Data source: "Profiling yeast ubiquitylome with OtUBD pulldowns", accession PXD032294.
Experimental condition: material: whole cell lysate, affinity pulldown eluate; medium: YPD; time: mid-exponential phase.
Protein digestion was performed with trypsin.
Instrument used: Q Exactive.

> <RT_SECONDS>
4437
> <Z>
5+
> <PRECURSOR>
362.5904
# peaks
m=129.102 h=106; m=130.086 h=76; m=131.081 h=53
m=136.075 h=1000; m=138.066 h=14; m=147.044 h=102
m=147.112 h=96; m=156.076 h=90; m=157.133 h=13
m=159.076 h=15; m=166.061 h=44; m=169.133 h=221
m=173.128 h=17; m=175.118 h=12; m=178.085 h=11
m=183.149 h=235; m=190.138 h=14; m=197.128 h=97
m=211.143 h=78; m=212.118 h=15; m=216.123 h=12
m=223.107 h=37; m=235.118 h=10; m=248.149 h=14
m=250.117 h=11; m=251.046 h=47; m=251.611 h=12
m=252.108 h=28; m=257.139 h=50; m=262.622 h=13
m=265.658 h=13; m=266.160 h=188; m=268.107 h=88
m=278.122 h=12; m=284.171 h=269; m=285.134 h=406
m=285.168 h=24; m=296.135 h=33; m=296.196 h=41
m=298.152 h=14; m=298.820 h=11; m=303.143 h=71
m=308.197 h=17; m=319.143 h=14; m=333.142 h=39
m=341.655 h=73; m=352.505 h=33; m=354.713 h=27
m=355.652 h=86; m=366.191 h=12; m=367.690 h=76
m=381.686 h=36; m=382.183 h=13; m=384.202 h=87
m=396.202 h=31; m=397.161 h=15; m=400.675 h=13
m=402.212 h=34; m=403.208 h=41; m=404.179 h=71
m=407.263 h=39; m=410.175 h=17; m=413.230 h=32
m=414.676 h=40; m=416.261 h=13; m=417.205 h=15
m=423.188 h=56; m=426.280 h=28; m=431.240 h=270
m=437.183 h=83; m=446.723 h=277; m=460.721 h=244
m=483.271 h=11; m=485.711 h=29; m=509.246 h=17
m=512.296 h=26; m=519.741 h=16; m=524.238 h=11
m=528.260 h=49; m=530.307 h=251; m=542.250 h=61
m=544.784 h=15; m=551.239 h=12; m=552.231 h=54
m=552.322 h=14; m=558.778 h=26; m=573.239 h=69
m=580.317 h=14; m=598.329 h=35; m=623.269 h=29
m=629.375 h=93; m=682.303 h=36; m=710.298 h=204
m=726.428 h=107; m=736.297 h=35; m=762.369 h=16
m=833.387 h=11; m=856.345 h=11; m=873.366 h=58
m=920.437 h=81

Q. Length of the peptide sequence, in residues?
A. Number of residues: 15.

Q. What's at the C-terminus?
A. K, lysine.

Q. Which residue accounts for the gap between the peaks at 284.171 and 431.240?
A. Observed 147.069, residue mass 147.068, matched to phenylalanine (F).

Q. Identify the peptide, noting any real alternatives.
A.
1) YSAHNYHPLPVVFHK	99%

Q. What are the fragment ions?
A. 129.102 y1-H2O; 130.086 y1-NH3; 136.075 Imm-Y; 147.112 y1; 216.123 y3 2+; 223.107 a2; 265.658 y4 2+; 266.160 y2-H2O; 278.122 b5-H2O 2+; 284.171 y2; 296.135 internal SAH; 296.196 internal PVV; 308.197 internal PLP; 384.202 internal VFH; 407.263 internal PLPV; 410.175 internal SAHN; 413.230 y3-H2O; 431.240 y3; 437.183 b7 2+; 483.271 internal VVFH; 485.711 b8 2+; 512.296 y4-H2O; 530.307 y4; 542.250 b9 2+; 552.231 internal HNYH; 573.239 b5; 629.375 y5; 726.428 y6; 736.297 b6; 873.366 b7

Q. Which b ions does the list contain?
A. b5, b6, b7, b8 and b9.

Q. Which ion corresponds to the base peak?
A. What appears at m/z 136.075 is Imm-Y, namely the immonium ion of tyrosine.